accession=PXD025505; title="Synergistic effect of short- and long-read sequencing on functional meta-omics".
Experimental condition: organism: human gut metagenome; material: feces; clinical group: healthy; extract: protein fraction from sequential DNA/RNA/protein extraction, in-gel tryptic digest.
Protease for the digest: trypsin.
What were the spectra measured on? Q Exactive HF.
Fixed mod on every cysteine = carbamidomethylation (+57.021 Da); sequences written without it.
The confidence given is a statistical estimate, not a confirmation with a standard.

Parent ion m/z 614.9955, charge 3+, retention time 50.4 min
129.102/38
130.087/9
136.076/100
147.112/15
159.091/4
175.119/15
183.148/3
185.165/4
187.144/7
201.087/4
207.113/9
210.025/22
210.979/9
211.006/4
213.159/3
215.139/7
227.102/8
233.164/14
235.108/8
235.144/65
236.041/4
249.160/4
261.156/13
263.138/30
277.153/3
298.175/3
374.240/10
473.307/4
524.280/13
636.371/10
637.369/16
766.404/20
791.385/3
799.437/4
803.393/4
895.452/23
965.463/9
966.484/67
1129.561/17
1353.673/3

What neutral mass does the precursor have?
1841.965 Da = 3 × (m/z − 1.00728).

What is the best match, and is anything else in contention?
{"VYVKPEEGAAYYVINK": "99%"}

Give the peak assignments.
136.076 immonium Y | 235.144 a2 | 129.102 y1-H2O | 263.138 b2 | 147.112 y1 | 261.156 y2 | 374.240 y3 | 636.371 y5 | 207.113 internal-AY-CO | 130.087 y1-NH3 | 227.102 internal-PE | 235.108 internal-AY | 799.437 y6 | 473.307 y4 | 185.165 internal-VI-CO | 213.159 internal-VI | 1353.673 y12
Likely interfering peptide: VYAEELSYVR [z=2] - 175.119 y1 | 524.280 y4 | 637.369 y5 | 766.404 y6 | 895.452 y7 | 966.484 y8